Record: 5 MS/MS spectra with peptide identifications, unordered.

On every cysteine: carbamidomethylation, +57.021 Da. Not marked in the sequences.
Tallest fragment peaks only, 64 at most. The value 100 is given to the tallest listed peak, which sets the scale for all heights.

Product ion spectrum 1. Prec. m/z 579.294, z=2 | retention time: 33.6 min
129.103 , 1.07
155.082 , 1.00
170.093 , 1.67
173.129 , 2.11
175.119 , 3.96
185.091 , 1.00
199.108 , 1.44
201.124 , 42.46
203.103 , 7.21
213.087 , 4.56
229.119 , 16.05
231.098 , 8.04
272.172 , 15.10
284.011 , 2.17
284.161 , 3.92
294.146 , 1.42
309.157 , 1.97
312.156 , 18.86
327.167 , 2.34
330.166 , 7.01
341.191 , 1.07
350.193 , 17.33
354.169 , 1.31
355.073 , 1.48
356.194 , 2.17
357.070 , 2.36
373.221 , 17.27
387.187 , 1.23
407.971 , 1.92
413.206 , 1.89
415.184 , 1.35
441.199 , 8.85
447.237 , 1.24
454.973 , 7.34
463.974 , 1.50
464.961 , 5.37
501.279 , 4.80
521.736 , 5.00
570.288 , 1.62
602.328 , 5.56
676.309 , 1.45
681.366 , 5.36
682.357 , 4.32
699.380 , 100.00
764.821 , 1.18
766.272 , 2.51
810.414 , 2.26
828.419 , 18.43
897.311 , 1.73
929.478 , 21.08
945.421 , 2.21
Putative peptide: DLTEPTQPTR
Match confidence: secure, 99%
Next best: none close
Precursor neutral mass: 1156.573 Da; Stretches of unproven order: D1-L2, P8-T9
Fragment annotation:
129.103 , 1.07 "?"
155.082 , 1.00 "?"
170.093 , 1.67 "?"
173.129 , 2.11 "?"
175.119 , 3.96 "y_1"
185.091 , 1.00 "?"
199.108 , 1.44 "internal PT"
201.124 , 42.46 "a_2"
203.103 , 7.21 "internal TE-CO"
213.087 , 4.56 "internal TE-H2O"
229.119 , 16.05 "b_2"
231.098 , 8.04 "internal TE"
272.172 , 15.10 "?"
284.011 , 2.17 "?"
284.161 , 3.92 "?"
294.146 , 1.42 "?"
309.157 , 1.97 "internal PTQ-H2O"
312.156 , 18.86 "b_3-H2O"
327.167 , 2.34 "internal PTQ"
330.166 , 7.01 "b_3"
341.191 , 1.07 "y_6-H2O++"
350.193 , 17.33 "y_6++"
354.169 , 1.31 "?"
355.073 , 1.48 "?"
356.194 , 2.17 "y_3-NH3"
357.070 , 2.36 "?"
373.221 , 17.27 "y_3"
387.187 , 1.23 "?"
407.971 , 1.92 "?"
413.206 , 1.89 "?"
415.184 , 1.35 "?"
441.199 , 8.85 "b_4-H2O"
447.237 , 1.24 "?"
454.973 , 7.34 "?"
463.974 , 1.50 "?"
464.961 , 5.37 "?"
501.279 , 4.80 "y_4"
521.736 , 5.00 "?"
570.288 , 1.62 "precursor-H2O++"
602.328 , 5.56 "y_5"
676.309 , 1.45 "?"
681.366 , 5.36 "y_6-H2O"
682.357 , 4.32 "y_6-NH3"
699.380 , 100.00 "y_6"
764.821 , 1.18 "?"
766.272 , 2.51 "?"
810.414 , 2.26 "y_7-H2O"
828.419 , 18.43 "y_7"
897.311 , 1.73 "?"
929.478 , 21.08 "y_8"
945.421 , 2.21 "?"

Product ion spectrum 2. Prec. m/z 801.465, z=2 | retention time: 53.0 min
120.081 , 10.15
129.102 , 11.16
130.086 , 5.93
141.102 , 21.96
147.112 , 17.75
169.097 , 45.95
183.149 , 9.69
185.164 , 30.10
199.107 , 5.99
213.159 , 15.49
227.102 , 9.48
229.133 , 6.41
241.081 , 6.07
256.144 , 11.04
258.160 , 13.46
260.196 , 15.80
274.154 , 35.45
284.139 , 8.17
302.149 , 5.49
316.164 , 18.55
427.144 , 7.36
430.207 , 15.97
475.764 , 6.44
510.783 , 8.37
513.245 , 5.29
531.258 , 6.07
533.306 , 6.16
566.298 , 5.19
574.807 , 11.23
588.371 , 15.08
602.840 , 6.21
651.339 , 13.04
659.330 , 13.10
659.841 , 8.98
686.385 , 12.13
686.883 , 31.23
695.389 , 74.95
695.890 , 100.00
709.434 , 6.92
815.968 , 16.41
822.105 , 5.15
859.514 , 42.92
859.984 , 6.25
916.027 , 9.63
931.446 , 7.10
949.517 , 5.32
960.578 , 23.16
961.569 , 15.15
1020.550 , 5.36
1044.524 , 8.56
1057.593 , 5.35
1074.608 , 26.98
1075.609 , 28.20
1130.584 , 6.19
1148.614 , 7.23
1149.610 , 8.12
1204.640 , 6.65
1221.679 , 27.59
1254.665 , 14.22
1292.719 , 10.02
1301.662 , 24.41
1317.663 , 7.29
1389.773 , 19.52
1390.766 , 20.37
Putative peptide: IVPAFNTGTITQVIK
Match confidence: secure, 99%
Next best: none close
Precursor neutral mass: 1600.915 Da; Stretches of unproven order: I1-V2, G8-I10, T11-V13
Fragment annotation:
120.081 , 10.15 "imm F"
129.102 , 11.16 "y_1-H2O"
130.086 , 5.93 "y_1-NH3"
141.102 , 21.96 "?"
147.112 , 17.75 "y_1"
169.097 , 45.95 "?"
183.149 , 9.69 "?"
185.164 , 30.10 "a_2"
199.107 , 5.99 "?"
213.159 , 15.49 "b_2"
227.102 , 9.48 "?"
229.133 , 6.41 "?"
241.081 , 6.07 "?"
256.144 , 11.04 "?"
258.160 , 13.46 "?"
260.196 , 15.80 "y_2"
274.154 , 35.45 "?"
284.139 , 8.17 "?"
302.149 , 5.49 "?"
316.164 , 18.55 "internal PAF"
427.144 , 7.36 "?"
430.207 , 15.97 "internal PAFN"
475.764 , 6.44 "?"
510.783 , 8.37 "?"
513.245 , 5.29 "?"
531.258 , 6.07 "internal PAFNT"
533.306 , 6.16 "?"
566.298 , 5.19 "?"
574.807 , 11.23 "?"
588.371 , 15.08 "y_5"
602.840 , 6.21 "?"
651.339 , 13.04 "?"
659.330 , 13.10 "?"
659.841 , 8.98 "?"
686.385 , 12.13 "y_13-H2O++"
686.883 , 31.23 "y_13-NH3++"
695.389 , 74.95 "y_13++"
695.890 , 100.00 "y_13++ isotope"
709.434 , 6.92 "?"
815.968 , 16.41 "?"
822.105 , 5.15 "?"
859.514 , 42.92 "y_8"
859.984 , 6.25 "?"
916.027 , 9.63 "?"
931.446 , 7.10 "?"
949.517 , 5.32 "?"
960.578 , 23.16 "y_9"
961.569 , 15.15 "?"
1020.550 , 5.36 "?"
1044.524 , 8.56 "?"
1057.593 , 5.35 "y_10-NH3"
1074.608 , 26.98 "y_10"
1075.609 , 28.20 "y_10 isotope"
1130.584 , 6.19 "?"
1148.614 , 7.23 "?"
1149.610 , 8.12 "?"
1204.640 , 6.65 "y_11-NH3"
1221.679 , 27.59 "y_11"
1254.665 , 14.22 "?"
1292.719 , 10.02 "y_12"
1301.662 , 24.41 "?"
1317.663 , 7.29 "?"
1389.773 , 19.52 "y_13"
1390.766 , 20.37 "y_13 isotope"

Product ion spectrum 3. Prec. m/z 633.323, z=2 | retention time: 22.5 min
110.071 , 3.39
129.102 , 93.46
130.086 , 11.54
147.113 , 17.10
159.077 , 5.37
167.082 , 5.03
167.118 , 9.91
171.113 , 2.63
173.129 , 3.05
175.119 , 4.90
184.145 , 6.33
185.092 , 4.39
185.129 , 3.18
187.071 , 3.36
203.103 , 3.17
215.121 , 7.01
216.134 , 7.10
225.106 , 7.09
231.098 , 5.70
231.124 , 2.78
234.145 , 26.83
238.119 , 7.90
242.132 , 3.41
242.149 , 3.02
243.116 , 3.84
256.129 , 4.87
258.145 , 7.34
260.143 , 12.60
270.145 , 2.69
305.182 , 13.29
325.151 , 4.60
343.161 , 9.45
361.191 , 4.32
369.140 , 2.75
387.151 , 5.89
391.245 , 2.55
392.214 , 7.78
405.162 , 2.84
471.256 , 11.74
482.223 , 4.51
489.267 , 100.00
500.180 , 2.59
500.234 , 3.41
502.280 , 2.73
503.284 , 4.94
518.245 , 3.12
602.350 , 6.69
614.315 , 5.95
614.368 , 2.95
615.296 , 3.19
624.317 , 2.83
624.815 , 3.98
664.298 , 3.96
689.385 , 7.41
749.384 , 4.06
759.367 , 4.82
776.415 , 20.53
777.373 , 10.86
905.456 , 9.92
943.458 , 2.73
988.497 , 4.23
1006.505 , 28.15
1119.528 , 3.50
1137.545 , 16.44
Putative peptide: KMTESSLPSASK
Match confidence: secure, 99%
Next best: none close
Precursor neutral mass: 1264.631 Da; Stretches of unproven order: none
Fragment annotation:
110.071 , 3.39 "?"
129.102 , 93.46 "y_1-H2O"
130.086 , 11.54 "y_1-NH3"
147.113 , 17.10 "y_1"
159.077 , 5.37 "internal SA"
167.082 , 5.03 "internal PS-H2O"
167.118 , 9.91 "?"
171.113 , 2.63 "?"
173.129 , 3.05 "?"
175.119 , 4.90 "?"
184.145 , 6.33 "?"
185.092 , 4.39 "internal PS"
185.129 , 3.18 "?"
187.071 , 3.36 "?"
203.103 , 3.17 "internal TE-CO"
215.121 , 7.01 "?"
216.134 , 7.10 "y_2-H2O"
225.106 , 7.09 "?"
231.098 , 5.70 "internal TE"
231.124 , 2.78 "?"
234.145 , 26.83 "y_2"
238.119 , 7.90 "internal PSA-H2O"
242.132 , 3.41 "b_2-H2O"
242.149 , 3.02 "?"
243.116 , 3.84 "b_2-NH3"
256.129 , 4.87 "internal PSA"
258.145 , 7.34 "?"
260.143 , 12.60 "b_2"
270.145 , 2.69 "?"
305.182 , 13.29 "y_3"
325.151 , 4.60 "?"
343.161 , 9.45 "internal PSAS"
361.191 , 4.32 "b_3"
369.140 , 2.75 "?"
387.151 , 5.89 "?"
391.245 , 2.55 "?"
392.214 , 7.78 "y_4"
405.162 , 2.84 "internal TESS"
471.256 , 11.74 "y_5-H2O"
482.223 , 4.51 "?"
489.267 , 100.00 "y_5"
500.180 , 2.59 "?"
500.234 , 3.41 "?"
502.280 , 2.73 "?"
503.284 , 4.94 "?"
518.245 , 3.12 "?"
602.350 , 6.69 "y_6"
614.315 , 5.95 "?"
614.368 , 2.95 "?"
615.296 , 3.19 "?"
624.317 , 2.83 "precursor-H2O++"
624.815 , 3.98 "precursor-NH3++"
664.298 , 3.96 "b_6"
689.385 , 7.41 "y_7"
749.384 , 4.06 "a_7"
759.367 , 4.82 "b_7-H2O"
776.415 , 20.53 "y_8"
777.373 , 10.86 "b_7"
905.456 , 9.92 "y_9"
943.458 , 2.73 "b_9-H2O"
988.497 , 4.23 "y_10-H2O"
1006.505 , 28.15 "y_10"
1119.528 , 3.50 "b_11"
1137.545 , 16.44 "y_11"

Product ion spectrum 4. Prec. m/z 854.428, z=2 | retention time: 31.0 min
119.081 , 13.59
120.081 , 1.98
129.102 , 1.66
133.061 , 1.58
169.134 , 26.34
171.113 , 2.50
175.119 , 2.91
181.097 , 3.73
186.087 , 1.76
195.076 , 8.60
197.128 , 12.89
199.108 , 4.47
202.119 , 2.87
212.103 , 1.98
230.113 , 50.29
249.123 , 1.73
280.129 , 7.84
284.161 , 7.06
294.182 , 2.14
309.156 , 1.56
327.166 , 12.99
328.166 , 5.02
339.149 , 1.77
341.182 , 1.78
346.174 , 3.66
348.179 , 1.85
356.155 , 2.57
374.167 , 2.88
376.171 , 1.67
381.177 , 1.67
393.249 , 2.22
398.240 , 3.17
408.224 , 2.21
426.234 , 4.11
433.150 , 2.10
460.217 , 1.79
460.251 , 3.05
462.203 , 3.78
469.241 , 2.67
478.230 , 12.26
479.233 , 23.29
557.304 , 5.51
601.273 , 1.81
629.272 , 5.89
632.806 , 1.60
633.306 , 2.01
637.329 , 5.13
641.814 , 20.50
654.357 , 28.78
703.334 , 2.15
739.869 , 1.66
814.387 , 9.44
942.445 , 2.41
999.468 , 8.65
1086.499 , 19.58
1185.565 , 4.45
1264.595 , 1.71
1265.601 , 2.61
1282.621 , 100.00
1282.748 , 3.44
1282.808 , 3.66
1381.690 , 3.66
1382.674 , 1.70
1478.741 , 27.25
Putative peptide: TQPVPVSGQCPPPSTR
Match confidence: secure, 99%
Next best: none close
Precursor neutral mass: 1706.841 Da; Stretches of unproven order: T1-Q2, P13-T15
Fragment annotation:
119.081 , 13.59 "?"
120.081 , 1.98 "?"
129.102 , 1.66 "?"
133.061 , 1.58 "?"
169.134 , 26.34 "internal PV-CO"
171.113 , 2.50 "?"
175.119 , 2.91 "y_1"
181.097 , 3.73 "?"
186.087 , 1.76 "internal GQ"
195.076 , 8.60 "?"
197.128 , 12.89 "internal PV"
199.108 , 4.47 "?"
202.119 , 2.87 "a_2"
212.103 , 1.98 "b_2-H2O"
230.113 , 50.29 "b_2"
249.123 , 1.73 "?"
280.129 , 7.84 "?"
284.161 , 7.06 "internal PVS"
294.182 , 2.14 "internal PVP"
309.156 , 1.56 "b_3-H2O"
327.166 , 12.99 "b_3"
328.166 , 5.02 "?"
339.149 , 1.77 "?"
341.182 , 1.78 "internal PVSG"
346.174 , 3.66 "y_3-NH3"
348.179 , 1.85 "?"
356.155 , 2.57 "?"
374.167 , 2.88 "?"
376.171 , 1.67 "?"
381.177 , 1.67 "?"
393.249 , 2.22 "internal PVPV"
398.240 , 3.17 "a_4"
408.224 , 2.21 "b_4-H2O"
426.234 , 4.11 "b_4"
433.150 , 2.10 "internal SGQC"
460.217 , 1.79 "?"
460.251 , 3.05 "y_4"
462.203 , 3.78 "?"
469.241 , 2.67 "internal PVSGQ"
478.230 , 12.26 "?"
479.233 , 23.29 "?"
557.304 , 5.51 "y_5"
601.273 , 1.81 "?"
629.272 , 5.89 "internal PVSGQC"
632.806 , 1.60 "y_12-H2O++"
633.306 , 2.01 "y_12-NH3++"
637.329 , 5.13 "y_6-NH3"
641.814 , 20.50 "y_12++"
654.357 , 28.78 "y_6"
703.334 , 2.15 "?"
739.869 , 1.66 "y_14++"
814.387 , 9.44 "y_7"
942.445 , 2.41 "y_8"
999.468 , 8.65 "y_9"
1086.499 , 19.58 "y_10"
1185.565 , 4.45 "y_11"
1264.595 , 1.71 "?"
1265.601 , 2.61 "y_12-NH3"
1282.621 , 100.00 "y_12"
1282.748 , 3.44 "?"
1282.808 , 3.66 "?"
1381.690 , 3.66 "y_13"
1382.674 , 1.70 "?"
1478.741 , 27.25 "y_14"

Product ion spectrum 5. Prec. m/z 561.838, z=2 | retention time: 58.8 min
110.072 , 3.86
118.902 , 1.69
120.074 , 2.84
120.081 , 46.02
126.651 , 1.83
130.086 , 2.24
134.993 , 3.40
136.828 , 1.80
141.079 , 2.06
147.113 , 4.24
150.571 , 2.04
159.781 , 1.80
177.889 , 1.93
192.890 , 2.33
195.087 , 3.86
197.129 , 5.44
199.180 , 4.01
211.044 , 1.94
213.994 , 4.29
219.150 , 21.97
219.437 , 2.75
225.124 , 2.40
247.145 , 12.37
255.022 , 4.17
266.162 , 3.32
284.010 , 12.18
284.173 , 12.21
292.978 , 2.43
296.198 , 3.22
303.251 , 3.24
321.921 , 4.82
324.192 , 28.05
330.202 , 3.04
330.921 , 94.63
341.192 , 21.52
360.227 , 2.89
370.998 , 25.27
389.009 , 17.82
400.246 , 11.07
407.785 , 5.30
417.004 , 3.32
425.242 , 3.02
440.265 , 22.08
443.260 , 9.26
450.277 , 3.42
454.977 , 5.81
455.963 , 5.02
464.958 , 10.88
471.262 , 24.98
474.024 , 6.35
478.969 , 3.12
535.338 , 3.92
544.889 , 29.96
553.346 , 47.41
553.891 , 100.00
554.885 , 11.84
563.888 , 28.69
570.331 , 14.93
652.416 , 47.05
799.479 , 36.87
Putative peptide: [-17.0265]-QIVFVLVGHK
Match confidence: secure, 99%
Next best: none close
Precursor neutral mass: 1121.661 Da; Stretches of unproven order: Q1-I2
Fragment annotation:
110.072 , 3.86 "imm H"
118.902 , 1.69 "?"
120.074 , 2.84 "?"
120.081 , 46.02 "imm F"
126.651 , 1.83 "?"
130.086 , 2.24 "y_1-NH3"
134.993 , 3.40 "?"
136.828 , 1.80 "?"
141.079 , 2.06 "?"
147.113 , 4.24 "y_1"
150.571 , 2.04 "?"
159.781 , 1.80 "?"
177.889 , 1.93 "?"
192.890 , 2.33 "?"
195.087 , 3.86 "internal GH"
197.129 , 5.44 "a_2"
199.180 , 4.01 "?"
211.044 , 1.94 "?"
213.994 , 4.29 "?"
219.150 , 21.97 "internal VF-CO"
219.437 , 2.75 "?"
225.124 , 2.40 "b_2"
247.145 , 12.37 "internal VF"
255.022 , 4.17 "?"
266.162 , 3.32 "y_2-H2O"
284.010 , 12.18 "?"
284.173 , 12.21 "y_2"
292.978 , 2.43 "?"
296.198 , 3.22 "a_3"
303.251 , 3.24 "?"
321.921 , 4.82 "?"
324.192 , 28.05 "b_3"
330.202 , 3.04 "?"
330.921 , 94.63 "?"
341.192 , 21.52 "y_3"
360.227 , 2.89 "internal IVF"
370.998 , 25.27 "?"
389.009 , 17.82 "?"
400.246 , 11.07 "y_7++"
407.785 , 5.30 "?"
417.004 , 3.32 "?"
425.242 , 3.02 "?"
440.265 , 22.08 "y_4"
443.260 , 9.26 "?"
450.277 , 3.42 "?"
454.977 , 5.81 "?"
455.963 , 5.02 "?"
464.958 , 10.88 "?"
471.262 , 24.98 "b_4"
474.024 , 6.35 "?"
478.969 , 3.12 "?"
535.338 , 3.92 "?"
544.889 , 29.96 "?"
553.346 , 47.41 "y_5"
553.891 , 100.00 "?"
554.885 , 11.84 "?"
563.888 , 28.69 "?"
570.331 , 14.93 "b_5"
652.416 , 47.05 "y_6"
799.479 , 36.87 "y_7"

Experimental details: This sample is of Homo sapiens origin. Fragmented using HCD.